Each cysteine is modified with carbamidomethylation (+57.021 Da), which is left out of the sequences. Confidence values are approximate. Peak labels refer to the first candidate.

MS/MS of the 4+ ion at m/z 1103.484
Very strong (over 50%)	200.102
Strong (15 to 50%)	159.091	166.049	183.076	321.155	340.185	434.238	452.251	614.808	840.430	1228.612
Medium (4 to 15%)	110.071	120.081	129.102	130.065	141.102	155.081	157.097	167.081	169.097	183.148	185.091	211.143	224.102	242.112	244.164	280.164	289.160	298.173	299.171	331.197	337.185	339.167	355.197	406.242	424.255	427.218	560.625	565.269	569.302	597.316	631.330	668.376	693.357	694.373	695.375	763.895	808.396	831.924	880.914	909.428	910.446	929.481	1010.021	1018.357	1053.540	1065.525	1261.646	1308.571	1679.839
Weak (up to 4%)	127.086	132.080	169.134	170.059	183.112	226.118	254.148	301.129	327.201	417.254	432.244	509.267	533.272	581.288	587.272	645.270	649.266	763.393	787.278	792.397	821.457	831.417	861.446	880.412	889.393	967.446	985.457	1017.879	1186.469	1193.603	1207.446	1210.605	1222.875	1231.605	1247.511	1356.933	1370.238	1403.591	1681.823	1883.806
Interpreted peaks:
- 110.071: immonium H
- 120.081: immonium F
- 159.091: immonium W
- 224.102: b2-H2O
- 242.112: b2
- 289.160: y2
- 533.272: y9++
- 565.269: y4
- 631.330: y11++
- 693.357: y5
- 808.396: y6
- 880.914: y15-H2O++
- 909.428: y7
- 1065.525: y9
- 1261.646: y11
- 1308.571: b23-NH3++
Candidate: (+42.01)-AQVGSWNMLESAAHPGWFICTSCNCNEPVGVTDKFENR
Reliability: uncertain, 60%
Lower-ranked matches: other [uncertain, 40%]
Observed mass: 4409.907 Da

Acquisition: This sample is of Homo sapiens origin. Digestion: trypsin. Ions fragmented via HCD.